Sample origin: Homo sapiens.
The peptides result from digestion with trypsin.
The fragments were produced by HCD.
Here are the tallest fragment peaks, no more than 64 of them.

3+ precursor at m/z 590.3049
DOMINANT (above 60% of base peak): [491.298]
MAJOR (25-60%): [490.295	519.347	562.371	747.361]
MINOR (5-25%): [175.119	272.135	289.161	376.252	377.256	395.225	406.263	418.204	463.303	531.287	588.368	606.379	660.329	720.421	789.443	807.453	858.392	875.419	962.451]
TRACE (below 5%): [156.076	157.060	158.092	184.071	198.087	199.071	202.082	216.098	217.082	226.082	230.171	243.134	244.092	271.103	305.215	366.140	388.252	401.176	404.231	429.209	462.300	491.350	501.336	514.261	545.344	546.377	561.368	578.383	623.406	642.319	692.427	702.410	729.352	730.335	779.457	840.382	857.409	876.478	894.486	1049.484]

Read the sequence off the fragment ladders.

The precursor has m/z 590.3049 and charge 3+, which gives a neutral mass of 1767.893 Da.

y ladder, read from the C-terminal end, beginning with water plus a proton (19.018):
y1 175.119: +156.101 = R
y2 289.161: +114.042 = N
y3 418.204: +129.043 = E
y4 531.287: +113.083 = L/I
y5 660.329: +129.042 = E
y6 747.361: +87.032 = S
y7 875.419: +128.058 = Q
y8 962.451: +87.032 = S
y9 1049.484: +87.033 = S
Between the last y ion and the whole peptide (MH+): 719.42 = an open gap

Take a proton (1.007) as the start and read the b series from the N-terminus:
b1 406.263: +405.256 = T with the terminal +304.21
b2 519.347: +113.084 = L/I
b3 606.379: +87.032 = S
b4 720.421: +114.042 = N
b5 807.453: +87.032 = S
b6 894.486: +87.033 = S

The peptide (tmtpro)-TLSNSSQSELENR is the match, with a theoretical mass of 1767.892 Da. Note that the steps do not separate L from I.

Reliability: 0.99
Interpreted peaks:
* 175.119 = y1
* 289.161 = y2
* 418.204 = y3
* 531.287 = y4
* 660.329 = y5
* 747.361 = y6
* 875.419 = y7
* 962.451 = y8
* 1049.484 = y9
* 406.263 = b1
* 519.347 = b2
* 606.379 = b3
* 720.421 = b4
* 807.453 = b5
* 894.486 = b6
* 158.092 = y1-NH3
* 272.135 = y2-NH3
* 401.176 = y3-NH3
* 514.261 = y4-NH3
* 642.319 = y5-H2O
* 729.352 = y6-H2O
* 730.335 = y6-NH3
* 857.409 = y7-H2O
* 858.392 = y7-NH3
* 429.209 = y7-H2O 2+
* 501.336 = b2-H2O
* 588.368 = b3-H2O
* 702.410 = b4-H2O
* 789.443 = b5-H2O
* 876.478 = b6-H2O
* 491.350 = a2
* 578.383 = a3
* 692.427 = a4
* 779.457 = a5
* 184.071 = int SN-H2O
* 198.087 = int SQ-H2O
* 199.071 = int SE-H2O
* 202.082 = int SN
* 216.098 = int SQ
* 217.082 = int SE
* 226.082 = int EN-H2O
* 243.134 = int EL
* 244.092 = int EN
* 305.215 = cleaved tag